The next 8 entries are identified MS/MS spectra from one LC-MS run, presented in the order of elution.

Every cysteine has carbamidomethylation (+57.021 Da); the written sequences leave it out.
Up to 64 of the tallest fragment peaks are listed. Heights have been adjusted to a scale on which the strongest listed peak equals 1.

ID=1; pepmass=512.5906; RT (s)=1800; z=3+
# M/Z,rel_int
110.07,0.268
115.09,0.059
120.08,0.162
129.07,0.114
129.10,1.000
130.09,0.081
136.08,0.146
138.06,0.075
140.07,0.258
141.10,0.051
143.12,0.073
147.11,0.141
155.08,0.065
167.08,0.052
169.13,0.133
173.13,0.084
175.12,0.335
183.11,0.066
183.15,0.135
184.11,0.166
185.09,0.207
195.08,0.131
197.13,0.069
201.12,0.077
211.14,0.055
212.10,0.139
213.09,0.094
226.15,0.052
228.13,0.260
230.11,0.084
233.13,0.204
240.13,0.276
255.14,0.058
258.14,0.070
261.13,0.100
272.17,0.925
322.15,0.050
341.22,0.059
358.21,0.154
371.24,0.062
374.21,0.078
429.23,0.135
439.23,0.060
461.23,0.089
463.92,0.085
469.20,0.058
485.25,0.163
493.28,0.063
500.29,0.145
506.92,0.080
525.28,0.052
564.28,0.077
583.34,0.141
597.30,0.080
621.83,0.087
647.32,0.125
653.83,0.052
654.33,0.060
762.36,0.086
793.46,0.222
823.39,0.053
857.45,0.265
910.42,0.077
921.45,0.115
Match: QTGAEKPLM(+15.99)EIM(+15.99)R
Confidence in the match: highly likely
Bond coverage: 6 of 12
Residues the ladder does not order: Q1-T2, G3-E5, P7-M9, E10-I11
Peak identities: y1 = 175.12, y7-CH4SO = 857.45, y4-CH4SO = 500.29, b2-H2O = 212.10, y7-CH4SO²⁺ = 429.23, y5-CH4SO = 647.32, y7 = 921.45, b2-NH3 = 213.09, y7²⁺ = 461.23, y11-CH4SO²⁺ = 621.83, b2 = 230.11, b6-H2O = 597.30, prec-NH3³⁺ = 506.92, y4 = 564.28, y8-CH4SO²⁺ = 493.28, y3-CH4SO = 371.24, y11²⁺+i = 654.33, b5-H2O = 469.20, y8²⁺ = 525.28, y11²⁺ = 653.83, y2 = 322.15

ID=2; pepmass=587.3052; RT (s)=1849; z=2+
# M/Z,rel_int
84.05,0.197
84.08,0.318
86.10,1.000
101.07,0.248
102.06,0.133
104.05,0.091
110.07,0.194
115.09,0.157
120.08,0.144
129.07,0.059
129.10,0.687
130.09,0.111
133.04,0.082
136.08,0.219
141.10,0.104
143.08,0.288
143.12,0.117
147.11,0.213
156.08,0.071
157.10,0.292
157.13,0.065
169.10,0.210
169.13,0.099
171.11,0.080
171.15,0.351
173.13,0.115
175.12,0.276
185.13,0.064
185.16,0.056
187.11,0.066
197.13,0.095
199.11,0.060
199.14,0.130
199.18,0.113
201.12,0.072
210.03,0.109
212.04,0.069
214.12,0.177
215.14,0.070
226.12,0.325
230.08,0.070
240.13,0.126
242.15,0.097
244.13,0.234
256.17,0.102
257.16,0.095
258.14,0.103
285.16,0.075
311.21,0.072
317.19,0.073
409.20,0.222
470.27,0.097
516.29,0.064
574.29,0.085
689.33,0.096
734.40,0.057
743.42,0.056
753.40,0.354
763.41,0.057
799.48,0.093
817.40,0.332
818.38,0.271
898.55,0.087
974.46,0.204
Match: GVSLPAGAM(+15.99)GAAR
Confidence in the match: highly likely
Bond coverage: 5 of 12
Residues the ladder does not order: G1-V2, P5-G10
Peak identities: immonium L/I = 86.10, a2 = 129.10, y9-CH4SO = 753.40, y9 = 817.40, b3-H2O = 226.12, b2 = 157.10, y1 = 175.12, b3 = 244.13, y9²⁺ = 409.20, immonium M = 104.05, y3 = 317.19

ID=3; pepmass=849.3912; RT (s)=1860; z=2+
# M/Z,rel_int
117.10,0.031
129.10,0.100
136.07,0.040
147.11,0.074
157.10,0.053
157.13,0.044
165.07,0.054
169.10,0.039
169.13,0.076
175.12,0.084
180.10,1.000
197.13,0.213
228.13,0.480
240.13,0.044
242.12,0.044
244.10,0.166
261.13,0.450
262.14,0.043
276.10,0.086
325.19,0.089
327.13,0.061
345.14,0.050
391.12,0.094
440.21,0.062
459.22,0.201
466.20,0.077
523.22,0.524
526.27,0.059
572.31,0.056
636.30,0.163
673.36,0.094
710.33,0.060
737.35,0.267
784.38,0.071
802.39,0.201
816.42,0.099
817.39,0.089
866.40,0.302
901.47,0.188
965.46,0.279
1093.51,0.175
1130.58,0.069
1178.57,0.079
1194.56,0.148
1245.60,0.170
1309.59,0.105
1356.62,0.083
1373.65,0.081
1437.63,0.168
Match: IM(+15.99)QDTQVETLGGM(+15.99)DK
Confidence in the match: almost certain
Bond coverage: 12 of 14
Residues the ladder does not order: I1-M2, G12-M13
Peak identities: y5 = 523.22, int. LGG = 228.13, b2 = 261.13, y8 = 866.40, y9 = 965.46, y7 = 737.35, b2-CH4SO = 197.13, y8-CH4SO = 802.39, y5-CH4SO = 459.22, y10 = 1093.51, y13 = 1437.63, y6 = 636.30, y11 = 1194.56, y12 = 1309.59, y1-H2O = 129.10, int. M(+15.99)QD = 391.12, b3-CH4SO = 325.19, prec-CH4SO²⁺ = 817.39, y13-CH4SO = 1373.65, y4 = 466.20, y1 = 147.11, b4-CH4SO = 440.21, int. QDT-H2O = 327.13, y13-H2O²⁺ = 710.33, int. QDT = 345.14, y2 = 262.14

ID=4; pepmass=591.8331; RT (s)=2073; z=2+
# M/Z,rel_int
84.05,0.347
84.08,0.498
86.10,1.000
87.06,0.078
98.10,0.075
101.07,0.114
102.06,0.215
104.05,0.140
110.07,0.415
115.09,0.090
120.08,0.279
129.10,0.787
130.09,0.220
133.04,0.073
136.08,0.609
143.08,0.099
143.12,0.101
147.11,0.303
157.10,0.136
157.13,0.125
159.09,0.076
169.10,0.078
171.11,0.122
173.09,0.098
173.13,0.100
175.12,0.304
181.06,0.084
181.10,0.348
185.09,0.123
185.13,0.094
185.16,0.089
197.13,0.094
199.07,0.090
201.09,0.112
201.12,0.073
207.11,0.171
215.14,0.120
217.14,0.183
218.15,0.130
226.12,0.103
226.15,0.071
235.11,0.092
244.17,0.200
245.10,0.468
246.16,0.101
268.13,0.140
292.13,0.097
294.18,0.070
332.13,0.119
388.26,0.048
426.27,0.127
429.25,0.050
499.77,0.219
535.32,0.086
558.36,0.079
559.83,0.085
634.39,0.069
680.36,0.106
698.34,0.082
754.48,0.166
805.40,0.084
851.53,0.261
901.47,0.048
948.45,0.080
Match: M(+15.99)PSPPVAVAVAK
Confidence in the match: almost certain
Bond coverage: 7 of 11
Residues the ladder does not order: M1-P2, P5-V6, A7-V8, A9-V10
Peak identities: y1-H2O = 129.10, immonium K-NH3 = 84.08, b2 = 245.10, b2-CH4SO = 181.10, y1 = 147.11, y9 = 851.53, y1-NH3 = 130.09, y8 = 754.48, immonium M = 104.05, b3-CH4SO = 268.13, y2 = 218.15, y9²⁺ = 426.27, b3 = 332.13, prec-CH4SO²⁺ = 559.83, y6 = 558.36, y2-NH3 = 201.12, y4 = 388.26

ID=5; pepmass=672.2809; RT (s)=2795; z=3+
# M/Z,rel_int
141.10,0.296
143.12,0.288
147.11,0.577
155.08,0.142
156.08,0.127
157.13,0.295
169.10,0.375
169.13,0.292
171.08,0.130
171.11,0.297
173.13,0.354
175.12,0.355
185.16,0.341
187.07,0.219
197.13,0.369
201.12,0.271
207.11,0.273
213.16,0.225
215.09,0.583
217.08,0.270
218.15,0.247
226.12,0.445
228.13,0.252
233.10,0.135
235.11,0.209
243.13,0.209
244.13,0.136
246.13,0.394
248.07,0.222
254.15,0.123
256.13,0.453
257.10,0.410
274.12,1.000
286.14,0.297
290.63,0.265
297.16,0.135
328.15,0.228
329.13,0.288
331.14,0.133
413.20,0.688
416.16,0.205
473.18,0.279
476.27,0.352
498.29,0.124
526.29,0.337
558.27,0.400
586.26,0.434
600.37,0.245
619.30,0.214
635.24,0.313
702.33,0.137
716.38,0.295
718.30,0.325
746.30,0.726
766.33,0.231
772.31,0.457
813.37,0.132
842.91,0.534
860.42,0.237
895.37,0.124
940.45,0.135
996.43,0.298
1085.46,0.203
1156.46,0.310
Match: ICPASCGICTEM(+15.99)DKDEL
Confidence in the match: highly likely
Bond coverage: 7 of 16
Residues the ladder does not order: I1-C2, P3-G7, D13-L17
Peak identities: b2 = 274.12, b7 = 746.30, a2 = 246.13, a7 = 718.30, y9 = 1156.46, y8 = 996.43, y6 = 766.33, y5 = 619.30, y2-H2O = 243.13, y6-CH4SO = 702.33, y7 = 895.37

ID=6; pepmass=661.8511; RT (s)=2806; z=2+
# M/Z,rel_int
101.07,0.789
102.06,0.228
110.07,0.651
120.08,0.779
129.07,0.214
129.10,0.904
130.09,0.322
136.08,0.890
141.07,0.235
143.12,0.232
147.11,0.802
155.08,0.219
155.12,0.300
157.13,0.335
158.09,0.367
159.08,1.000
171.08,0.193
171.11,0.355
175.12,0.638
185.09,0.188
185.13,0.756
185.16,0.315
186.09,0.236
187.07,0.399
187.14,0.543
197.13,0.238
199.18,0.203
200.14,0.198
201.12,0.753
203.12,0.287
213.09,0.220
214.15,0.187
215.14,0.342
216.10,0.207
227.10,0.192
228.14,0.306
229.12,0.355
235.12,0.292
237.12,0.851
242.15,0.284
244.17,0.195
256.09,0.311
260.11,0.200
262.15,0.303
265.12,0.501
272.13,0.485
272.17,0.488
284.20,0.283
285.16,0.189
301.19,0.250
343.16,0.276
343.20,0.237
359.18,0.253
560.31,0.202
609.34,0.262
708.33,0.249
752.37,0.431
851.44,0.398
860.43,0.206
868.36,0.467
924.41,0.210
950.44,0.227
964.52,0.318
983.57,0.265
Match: VMQLVNAYQTR
Confidence in the match: highly likely
Bond coverage: 4 of 10
Residues the ladder does not order: V1-Q3, N6-T10
Peak identities: immonium Y = 136.08, immonium Q = 101.07, y1 = 175.12, y6 = 752.37, y7 = 851.44, y1-NH3 = 158.09, y8 = 964.52, a2 = 203.12, b3 = 359.18

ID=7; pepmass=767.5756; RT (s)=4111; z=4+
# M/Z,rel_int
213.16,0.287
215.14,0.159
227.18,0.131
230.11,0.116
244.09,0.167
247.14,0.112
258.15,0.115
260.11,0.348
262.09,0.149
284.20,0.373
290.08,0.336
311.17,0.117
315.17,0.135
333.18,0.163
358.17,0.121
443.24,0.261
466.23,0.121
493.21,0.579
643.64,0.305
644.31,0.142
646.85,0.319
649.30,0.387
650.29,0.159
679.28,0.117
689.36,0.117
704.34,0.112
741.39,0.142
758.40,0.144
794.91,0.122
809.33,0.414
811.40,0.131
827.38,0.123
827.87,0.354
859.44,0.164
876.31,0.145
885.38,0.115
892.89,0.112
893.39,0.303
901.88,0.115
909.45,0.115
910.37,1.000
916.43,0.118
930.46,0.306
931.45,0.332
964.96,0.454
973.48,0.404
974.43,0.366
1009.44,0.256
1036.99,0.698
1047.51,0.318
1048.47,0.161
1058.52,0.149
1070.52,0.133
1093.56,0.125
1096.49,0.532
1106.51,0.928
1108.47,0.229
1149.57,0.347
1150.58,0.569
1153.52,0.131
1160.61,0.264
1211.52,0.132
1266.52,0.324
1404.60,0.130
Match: TAGQCEDNPFYMHLHCPVTCGVCEGK
Confidence in the match: almost certain
Bond coverage: 15 of 25
Residues the ladder does not order: T1-G3, C5-D7, P9-F10, H13-H15, G21-V22, E24-K26
Peak identities: y8 = 910.37, y10 = 1106.51, y4 = 493.21, y18²⁺ = 1096.49, y7 = 809.33, y6 = 649.30, y16²⁺ = 974.43, y11 = 1266.52, y9 = 1009.44, y3 = 333.18, b8 = 876.31, y3-H2O = 315.17, y19²⁺ = 1153.52, y14²⁺ = 827.38, b4 = 358.17, b3 = 230.11, y15²⁺ = 892.89

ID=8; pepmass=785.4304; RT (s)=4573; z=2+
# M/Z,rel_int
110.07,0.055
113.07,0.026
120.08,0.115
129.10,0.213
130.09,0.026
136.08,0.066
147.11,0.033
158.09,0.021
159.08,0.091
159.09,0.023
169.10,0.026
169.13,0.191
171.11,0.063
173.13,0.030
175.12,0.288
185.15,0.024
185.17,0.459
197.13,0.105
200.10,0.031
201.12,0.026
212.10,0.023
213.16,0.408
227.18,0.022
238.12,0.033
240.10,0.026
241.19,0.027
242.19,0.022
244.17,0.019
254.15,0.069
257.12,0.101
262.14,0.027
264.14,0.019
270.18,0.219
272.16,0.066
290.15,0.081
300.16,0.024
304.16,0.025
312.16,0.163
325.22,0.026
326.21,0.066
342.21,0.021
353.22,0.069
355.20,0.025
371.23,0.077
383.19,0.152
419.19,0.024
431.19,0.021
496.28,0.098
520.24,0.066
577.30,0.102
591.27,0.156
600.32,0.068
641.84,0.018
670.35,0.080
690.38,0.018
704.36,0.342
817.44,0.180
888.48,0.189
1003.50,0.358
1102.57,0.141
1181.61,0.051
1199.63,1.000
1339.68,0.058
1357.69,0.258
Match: VLGTPVDAIIATEDR
Confidence in the match: almost certain
Bond coverage: 13 of 14
Residues the ladder does not order: V1-L2
Peak identities: y11 = 1199.63, a2 = 185.17, b2 = 213.16, y9 = 1003.50, y6 = 704.36, y1 = 175.12, y13 = 1357.69, b3 = 270.18, int. PV-CO = 169.13, y8 = 888.48, y7 = 817.44, int. PVD = 312.16, y5 = 591.27, int. PVDA = 383.19, y10 = 1102.57, int. PV = 197.13, int. PVDAI = 496.28, int. GT = 159.08, y2 = 290.15, y13-H2O²⁺ = 670.35, b4 = 371.23, b4-H2O = 353.22, int. LGT-H2O = 254.15, y11²⁺ = 600.32, int. LGT = 272.16, y4 = 520.24, int. LG = 171.11, y13-H2O = 1339.68, y11-H2O = 1181.61, int. GTPV = 355.20, int. DAI = 300.16, y3 = 419.19, int. II = 227.18, a3 = 242.19, y1-NH3 = 158.09, y12-H2O²⁺ = 641.84

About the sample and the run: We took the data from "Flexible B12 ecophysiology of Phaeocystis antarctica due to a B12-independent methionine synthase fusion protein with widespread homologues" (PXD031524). Sample: Phaeocystis antarctica. Protease for the digest: trypsin. Run on Q Exactive.